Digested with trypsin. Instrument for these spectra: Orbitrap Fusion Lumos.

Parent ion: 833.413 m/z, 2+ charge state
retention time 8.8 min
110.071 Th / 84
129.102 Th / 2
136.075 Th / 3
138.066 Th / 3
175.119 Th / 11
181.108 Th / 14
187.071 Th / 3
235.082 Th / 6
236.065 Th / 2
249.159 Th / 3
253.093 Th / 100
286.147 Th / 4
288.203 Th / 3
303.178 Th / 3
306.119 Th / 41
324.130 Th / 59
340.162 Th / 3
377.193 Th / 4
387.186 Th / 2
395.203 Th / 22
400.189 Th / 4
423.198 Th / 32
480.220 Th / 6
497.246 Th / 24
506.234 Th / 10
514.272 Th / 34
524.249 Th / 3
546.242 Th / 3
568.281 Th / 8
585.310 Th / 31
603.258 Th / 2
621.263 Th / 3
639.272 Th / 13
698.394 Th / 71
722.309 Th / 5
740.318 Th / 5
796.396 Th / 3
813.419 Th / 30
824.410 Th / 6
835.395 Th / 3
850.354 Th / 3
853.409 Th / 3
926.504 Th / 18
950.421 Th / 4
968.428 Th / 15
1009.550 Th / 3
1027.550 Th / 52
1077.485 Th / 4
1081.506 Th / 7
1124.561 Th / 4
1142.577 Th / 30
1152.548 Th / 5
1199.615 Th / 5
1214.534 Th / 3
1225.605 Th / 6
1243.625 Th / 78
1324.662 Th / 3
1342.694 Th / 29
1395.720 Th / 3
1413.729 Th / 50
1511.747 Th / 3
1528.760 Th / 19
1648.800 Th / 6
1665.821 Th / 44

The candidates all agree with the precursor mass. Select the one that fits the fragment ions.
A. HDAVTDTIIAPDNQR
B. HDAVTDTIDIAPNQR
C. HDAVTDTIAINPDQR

B, i.e. HDAVTDTIDIAPNQR.

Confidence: 99%
Annotated peaks: 175.119 = y1, 303.178 = y2, 514.272 = y4, 585.310 = y5, 698.394 = y6, 813.419 = y7, 926.504 = y8, 1027.550 = y9, 1142.577 = y10, 1243.625 = y11, 1342.694 = y12, 1413.729 = y13, 1528.760 = y14, 253.093 = b2, 324.130 = b3, 423.198 = b4, 524.249 = b5, 639.272 = b6, 740.318 = b7, 853.409 = b8, 968.428 = b9, 1081.506 = b10, 1152.548 = b11, 400.189 = y3-NH3, 497.246 = y4-NH3, 568.281 = y5-NH3, 796.396 = y7-NH3, 1009.550 = y9-H2O, 1124.561 = y10-H2O, 1225.605 = y11-H2O, 1395.720 = y13-H2O, 235.082 = b2-H2O, 306.119 = b3-H2O, 506.234 = b5-H2O, 621.263 = b6-H2O, 722.309 = b7-H2O, 835.395 = b8-H2O, 950.421 = b9-H2O, 395.203 = a4, 824.410 = prec-H2O 2+, 1665.821 = prec, 187.071 = DA internal, 340.162 = PNQ internal, 387.186 = DAVT internal, 110.071 = imm H